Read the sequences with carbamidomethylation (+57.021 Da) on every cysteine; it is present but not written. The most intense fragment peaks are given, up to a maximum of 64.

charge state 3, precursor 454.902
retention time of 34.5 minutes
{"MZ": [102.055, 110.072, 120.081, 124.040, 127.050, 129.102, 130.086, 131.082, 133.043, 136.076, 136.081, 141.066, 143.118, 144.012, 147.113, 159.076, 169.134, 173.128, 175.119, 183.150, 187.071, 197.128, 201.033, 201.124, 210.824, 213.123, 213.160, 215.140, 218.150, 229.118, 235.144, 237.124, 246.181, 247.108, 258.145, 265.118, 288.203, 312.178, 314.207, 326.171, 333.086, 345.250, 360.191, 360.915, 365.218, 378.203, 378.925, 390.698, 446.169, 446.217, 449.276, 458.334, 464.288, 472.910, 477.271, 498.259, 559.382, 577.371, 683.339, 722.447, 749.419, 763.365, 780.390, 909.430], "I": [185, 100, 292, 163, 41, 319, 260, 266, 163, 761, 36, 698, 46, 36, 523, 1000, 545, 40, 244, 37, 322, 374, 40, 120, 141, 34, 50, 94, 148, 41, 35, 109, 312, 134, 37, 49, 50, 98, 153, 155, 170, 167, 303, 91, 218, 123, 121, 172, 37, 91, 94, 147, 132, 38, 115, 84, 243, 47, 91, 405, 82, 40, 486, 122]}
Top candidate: SAVPVEPGQWHR (0.99)
Calculated mass: 1361.6840 Da; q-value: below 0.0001; Protein match: Agrin (AGRN, O00468); Observed mass: 1361.684 Da; Termini: one end was not made by the enzyme; Order not shown by the fragments: S1-A2, P4-V5, G8-Q9
Assignments: 159.08 -> b(2), 141.07 -> b(2)-H2O, 780.39 -> y(6), 131.08 -> a(2), 175.12 -> y(1), 102.06 -> imm. E, 390.70 -> y(6)++, 326.17 -> int. PVE, 909.43 -> y(7), 110.07 -> imm. H, 312.18 -> y(2), 446.22 -> y(7)-H2O++, 683.34 -> y(5), 498.26 -> y(3), 763.37 -> y(6)-NH3, 258.15 -> b(3)

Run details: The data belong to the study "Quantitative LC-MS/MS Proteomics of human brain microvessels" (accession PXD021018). Species sampled: Homo sapiens. Sample conditions: material: brain microvessels; extract: tryptic peptides (FASP). enzyme=trypsin. The spectra come from Q Exactive HF, and fragmentation was by HCD.